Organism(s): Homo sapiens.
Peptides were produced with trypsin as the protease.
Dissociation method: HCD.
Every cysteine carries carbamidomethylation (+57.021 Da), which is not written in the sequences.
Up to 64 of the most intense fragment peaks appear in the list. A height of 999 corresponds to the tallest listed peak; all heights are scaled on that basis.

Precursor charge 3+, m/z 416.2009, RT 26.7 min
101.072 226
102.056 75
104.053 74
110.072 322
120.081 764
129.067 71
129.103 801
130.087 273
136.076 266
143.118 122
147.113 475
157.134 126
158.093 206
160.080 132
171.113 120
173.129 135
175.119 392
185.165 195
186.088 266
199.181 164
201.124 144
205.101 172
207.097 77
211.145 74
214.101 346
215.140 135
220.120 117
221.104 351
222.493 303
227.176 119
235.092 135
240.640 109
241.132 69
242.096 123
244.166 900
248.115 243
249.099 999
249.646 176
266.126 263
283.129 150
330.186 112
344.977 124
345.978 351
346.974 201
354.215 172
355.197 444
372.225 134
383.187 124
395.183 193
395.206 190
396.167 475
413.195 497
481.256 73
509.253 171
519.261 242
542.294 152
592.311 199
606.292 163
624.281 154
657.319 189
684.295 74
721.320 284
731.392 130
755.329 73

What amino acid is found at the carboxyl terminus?
Lysine, written K.

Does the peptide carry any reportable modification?
Yes, it bears oxidation on M7.

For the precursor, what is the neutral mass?
The m/z less the proton mass (1.00728), all multiplied by 3, is 1245.581 Da.

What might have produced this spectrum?
QHFLDSM[Oxidation]QPK [firm, 99%]

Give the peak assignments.
147.113 (y1), 244.166 (y2), 372.225 (y3), 519.261 (y4), 606.292 (y5), 721.320 (y6), 266.126 (b2), 413.195 (b3), 129.103 (y1-H2O), 130.087 (y1-NH3), 354.215 (y3-H2O), 355.197 (y3-NH3), 542.294 (y5-CH4SO), 657.319 (y6-CH4SO), 248.115 (b2-H2O), 249.099 (b2-NH3), 395.183 (b3-H2O), 396.167 (b3-NH3), 509.253 (b4-NH3), 624.281 (b5-NH3), 101.072 (a1), 104.053 (M immonium), 110.072 (H immonium), 120.081 (F immonium)

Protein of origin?
Exonuclease 3'-5' domain-containing protein 2 (EXD2, Q9NVH0), residues 584 to 593.